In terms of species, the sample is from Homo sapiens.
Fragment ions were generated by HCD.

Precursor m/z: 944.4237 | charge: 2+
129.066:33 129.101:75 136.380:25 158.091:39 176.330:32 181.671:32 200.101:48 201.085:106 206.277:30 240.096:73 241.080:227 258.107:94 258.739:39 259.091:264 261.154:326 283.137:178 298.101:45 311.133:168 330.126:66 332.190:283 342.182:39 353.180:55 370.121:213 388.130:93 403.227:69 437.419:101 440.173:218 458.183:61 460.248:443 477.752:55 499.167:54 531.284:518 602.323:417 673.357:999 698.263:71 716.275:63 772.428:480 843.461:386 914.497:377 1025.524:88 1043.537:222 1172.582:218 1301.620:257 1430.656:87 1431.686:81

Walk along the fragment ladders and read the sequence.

The precursor is at m/z 944.4237, its charge is 2+, and its neutral mass is 1886.833 Da.

Take water plus a proton (19.018) as the start and read the y series from the C-terminus:
y 261.154: +242.136 = a mass that would fit E + L/I, or K + N
y 332.190: +71.036 = A
y 403.227: +71.037 = A
y 460.248: +57.021 = G
y 531.284: +71.036 = A
y 602.323: +71.039 = A
y 673.357: +71.034 = A
y 772.428: +99.071 = V
y 843.461: +71.033 = A
y 914.497: +71.036 = A
y 1043.537: +129.040 = E
y 1172.582: +129.045 = E
y 1301.620: +129.038 = E
y 1430.656: +129.036 = E
Remainder from the last y ion to MH+: 457.18 = unidentified residues

With a proton (1.007) as the starting point, the b ladder from the N-terminus reads:
b 258.107: +257.100 = a mass that would fit A + W, or C(+57.02) + P, or E + Q
b 458.183: +200.076 = a mass that would fit A + E

Sequence with mass gaps: [257.100][200.076]EEEEAAVAAAGAA[242.136].

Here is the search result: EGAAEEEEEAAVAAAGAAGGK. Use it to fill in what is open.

EGA accounts for the 257.100 gap (calc. 257.101).
AE accounts for the 200.076 gap (calc. 200.080).
GGK accounts for the 242.136 gap (calc. 242.138).
Total: 1886.849 Da calculated, 1886.833 Da from the precursor.

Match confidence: almost certain, 99%
Peak identities: 129.066 (int. GA); 129.101 (y(1)-H2O+); 200.101 (int. GAA); 201.085 (int. AE); 240.096 (b(3)-H2O+); 241.080 (int. EE-H2O); 258.107 (b(3)+); 259.091 (int. EE); 261.154 (y(3)+); 311.133 (b(4)-H2O+); 330.126 (int. AEE); 332.190 (y(4)+); 370.121 (int. EEE-H2O); 388.130 (int. EEE); 403.227 (y(5)+); 440.173 (b(5)-H2O+); 458.183 (b(5)+); 460.248 (y(6)+); 531.284 (y(7)+); 602.323 (y(8)+); 673.357 (y(9)+); 698.263 (b(7)-H2O+); 772.428 (y(10)+); 843.461 (y(11)+); 914.497 (y(12)+); 1025.524 (y(13)-H2O+); 1043.537 (y(13)+); 1172.582 (y(14)+); 1301.620 (y(15)+); 1430.656 (y(16)+)